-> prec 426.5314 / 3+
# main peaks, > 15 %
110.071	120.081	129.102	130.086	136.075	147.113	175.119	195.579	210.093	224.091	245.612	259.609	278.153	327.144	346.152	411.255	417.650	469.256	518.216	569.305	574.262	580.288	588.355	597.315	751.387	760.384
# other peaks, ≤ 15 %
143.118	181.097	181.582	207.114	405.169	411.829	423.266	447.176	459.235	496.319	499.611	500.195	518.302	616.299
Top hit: HN[+0.9840]HGAYQFFR [0.95]
Modified residues: deamidation on N2
Cleavages seen: 6 of 9
Observed mass: 1276.572 Da
Peak assignments:
mz,ion
175.119,y1
469.256,y3
597.315,y4
760.384,y5
195.579,b3++
447.176,b4
224.091,b4++
518.216,b5
259.609,b5++
405.169,b7++
580.288,y4-NH3
500.195,b5-H2O
110.071,Imm-H
120.081,Imm-F
136.075,Imm-Y

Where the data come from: The origin of the sample is Homo sapiens. The sample: material: cell lysate affinity pull-down. Peptides were generated by digestion with trypsin. Acquisition: HCD on Q Exactive Plus.